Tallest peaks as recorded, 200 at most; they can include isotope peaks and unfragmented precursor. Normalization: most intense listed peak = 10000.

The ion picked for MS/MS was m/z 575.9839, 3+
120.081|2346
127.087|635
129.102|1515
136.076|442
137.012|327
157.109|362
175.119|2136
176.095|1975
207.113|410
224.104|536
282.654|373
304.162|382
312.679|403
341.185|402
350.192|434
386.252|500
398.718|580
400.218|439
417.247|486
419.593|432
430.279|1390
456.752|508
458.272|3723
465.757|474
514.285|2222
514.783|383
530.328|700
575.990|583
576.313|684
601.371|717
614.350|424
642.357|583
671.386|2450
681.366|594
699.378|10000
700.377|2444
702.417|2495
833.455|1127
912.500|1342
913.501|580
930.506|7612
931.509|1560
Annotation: y1-H2O 157.109 | y1 175.119 | y2 304.162 | b6-H2O++ 312.679 | b7-H2O++ 341.185 | b7++ 350.192 | b8++ 398.718 | y3-NH3 400.218 | y3 417.247 | a4 430.279 | y8-H2O++ 456.752 | b4 458.272 | y8++ 465.757 | y9++ 514.285 | y9++ isotope 514.783 | y4 530.328 | y5 601.371 | b6 642.357 | a7 671.386 | b7-H2O 681.366 | b7 699.378 | b7 isotope 700.377 | y6 702.417 | y7 833.455 | y8-H2O 912.500 | y8-H2O isotope 913.501 | y8 930.506 | y8 isotope 931.509
Assignment: RTTVPSGPPMTAILER
Probability: 0.99
Molecular formula: C74H128N22O23S | Error: +3.2 ppm | Matched intensity: 81% | Cleavages seen: 11 of 15 | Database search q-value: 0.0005 | Protein's organism: Rattus norvegicus

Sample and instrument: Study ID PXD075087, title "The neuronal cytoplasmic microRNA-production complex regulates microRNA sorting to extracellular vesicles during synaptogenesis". The sample material stems from Rattus norvegicus. Sample conditions: material: primary embryonic neurons; time: 7 days in vitro; treatment: TRBP antibody immunoprecipitation. Digestion: trypsin. The spectra were recorded on Q Exactive Plus.